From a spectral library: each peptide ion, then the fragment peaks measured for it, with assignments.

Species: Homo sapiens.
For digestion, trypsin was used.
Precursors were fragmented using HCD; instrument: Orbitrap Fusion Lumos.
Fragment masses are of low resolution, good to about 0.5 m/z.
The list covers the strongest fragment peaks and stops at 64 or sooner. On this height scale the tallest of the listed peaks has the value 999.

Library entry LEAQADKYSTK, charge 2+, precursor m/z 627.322
m/z:129.09; abundance:146; id:y1-H2O
m/z:130.02; abundance:124
m/z:147.11; abundance:206; id:y1
m/z:181.02; abundance:103
m/z:183.05; abundance:87
m/z:200.05; abundance:143
m/z:201.07; abundance:53
m/z:215.16; abundance:678; id:a2
m/z:216.14; abundance:360
m/z:243.18; abundance:919; id:b2
m/z:244.18; abundance:121
m/z:248.11; abundance:109; id:y2
m/z:314.13; abundance:235; id:b3
m/z:328.12; abundance:60
m/z:331.17; abundance:116
m/z:335.15; abundance:178; id:y3
m/z:345.12; abundance:282
m/z:416.12; abundance:65
m/z:442.21; abundance:91; id:b4
m/z:452.44; abundance:58
m/z:461.97; abundance:149
m/z:470.64; abundance:130; id:y8(2+)
m/z:479.50; abundance:68
m/z:488.76; abundance:112
m/z:497.24; abundance:115; id:y9-H2O(2+)
m/z:498.18; abundance:169; id:y4
m/z:499.14; abundance:60; id:y4 iso1
m/z:506.39; abundance:999; id:y9(2+)
m/z:513.13; abundance:67; id:b5
m/z:523.20; abundance:121
m/z:553.16; abundance:73
m/z:561.75; abundance:201; id:y10-H2O(2+)
m/z:570.86; abundance:599; id:y10(2+)
m/z:609.32; abundance:227; id:y5-NH3
m/z:618.51; abundance:191; id:precursor-H2O(2+)
m/z:619.42; abundance:104
m/z:638.28; abundance:103
m/z:677.30; abundance:64
m/z:723.19; abundance:56; id:y6-H2O
m/z:739.32; abundance:186; id:b7-NH3
m/z:740.27; abundance:64; id:b7-NH3 iso1
m/z:741.34; abundance:224; id:y6
m/z:742.30; abundance:103; id:y6 iso1
m/z:794.39; abundance:63; id:y7-H2O
m/z:810.32; abundance:400
m/z:811.33; abundance:180
m/z:812.38; abundance:554; id:y7
m/z:813.37; abundance:276; id:y7 iso1
m/z:909.36; abundance:234
m/z:910.33; abundance:122
m/z:919.48; abundance:58; id:b8
m/z:922.54; abundance:96
m/z:923.43; abundance:104; id:y8-NH3
m/z:940.44; abundance:308; id:y8
m/z:941.46; abundance:104; id:y8 iso1
m/z:976.48; abundance:72
m/z:994.45; abundance:73; id:y9-NH3
m/z:1006.53; abundance:79; id:b9
m/z:1011.49; abundance:928; id:y9
m/z:1012.47; abundance:459; id:y9 iso1
m/z:1038.41; abundance:340
m/z:1039.44; abundance:157
m/z:1140.56; abundance:128; id:y10
m/z:1141.57; abundance:75; id:y10 iso1
Posterior probability: 99%